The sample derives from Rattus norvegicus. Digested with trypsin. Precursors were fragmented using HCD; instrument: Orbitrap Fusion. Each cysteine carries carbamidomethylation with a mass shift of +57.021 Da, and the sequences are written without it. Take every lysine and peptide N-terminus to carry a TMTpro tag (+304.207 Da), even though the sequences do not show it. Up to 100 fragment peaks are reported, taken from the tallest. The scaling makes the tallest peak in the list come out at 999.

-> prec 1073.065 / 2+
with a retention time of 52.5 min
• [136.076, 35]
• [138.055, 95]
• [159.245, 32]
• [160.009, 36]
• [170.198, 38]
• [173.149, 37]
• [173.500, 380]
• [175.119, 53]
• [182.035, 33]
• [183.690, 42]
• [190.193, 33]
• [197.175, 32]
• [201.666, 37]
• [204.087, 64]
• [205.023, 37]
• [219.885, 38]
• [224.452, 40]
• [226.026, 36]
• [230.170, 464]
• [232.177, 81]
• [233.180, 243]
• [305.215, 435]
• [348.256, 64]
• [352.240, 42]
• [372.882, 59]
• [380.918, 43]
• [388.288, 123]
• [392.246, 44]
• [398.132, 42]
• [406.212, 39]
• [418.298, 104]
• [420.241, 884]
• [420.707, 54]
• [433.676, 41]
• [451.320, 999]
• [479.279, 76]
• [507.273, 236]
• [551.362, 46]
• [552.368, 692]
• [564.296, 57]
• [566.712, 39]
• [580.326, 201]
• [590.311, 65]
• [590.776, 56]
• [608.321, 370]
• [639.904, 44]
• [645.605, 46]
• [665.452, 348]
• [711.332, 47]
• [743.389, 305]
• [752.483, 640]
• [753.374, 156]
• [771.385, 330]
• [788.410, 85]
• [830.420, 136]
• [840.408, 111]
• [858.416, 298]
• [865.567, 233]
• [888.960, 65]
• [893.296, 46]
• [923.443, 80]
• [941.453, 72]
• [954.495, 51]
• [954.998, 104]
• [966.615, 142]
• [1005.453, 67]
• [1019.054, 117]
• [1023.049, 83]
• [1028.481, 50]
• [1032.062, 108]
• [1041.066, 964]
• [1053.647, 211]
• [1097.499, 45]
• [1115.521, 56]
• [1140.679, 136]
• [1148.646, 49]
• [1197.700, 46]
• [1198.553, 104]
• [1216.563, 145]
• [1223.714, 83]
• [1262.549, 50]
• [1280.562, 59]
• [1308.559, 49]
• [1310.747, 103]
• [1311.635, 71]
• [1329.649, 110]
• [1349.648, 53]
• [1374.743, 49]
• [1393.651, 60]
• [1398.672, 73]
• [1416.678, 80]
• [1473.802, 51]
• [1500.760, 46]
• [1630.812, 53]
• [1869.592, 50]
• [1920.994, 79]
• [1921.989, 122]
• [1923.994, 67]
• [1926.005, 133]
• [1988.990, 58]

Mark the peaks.
  451.320 y1
  552.368 y2
  665.452 y3
  752.483 y4
  865.567 y5
  966.615 y6
  1053.647 y7
  1140.679 y8
  1374.743 y10
  420.241 b1
  507.273 b2
  608.321 b3
  771.385 b4
  858.416 b5
  1005.453 b6
  1280.562 b9
  1393.651 b10
  1223.714 y9-CH4SO
  1310.747 y10-CH4SO
  1473.802 y11-CH4SO
  590.311 b3-H2O
  753.374 b4-H2O
  840.408 b5-H2O
  941.453 b6-CH4SO
  1028.481 b7-CH4SO
  1115.521 b8-CH4SO
  1216.563 b9-CH4SO
  1262.549 b9-H2O
  1329.649 b10-CH4SO
  1416.678 b11-CH4SO
  1630.812 b13-CH4SO
  392.246 a1
  479.279 a2
  580.326 a3
  743.389 a4
  830.420 a5
  1041.066 precursor-CH4SO 2+
  136.076 imm(Y)
  305.215 intact tag

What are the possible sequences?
{"DSTYSM[+15.9949]SSTLSLTK": 0.99}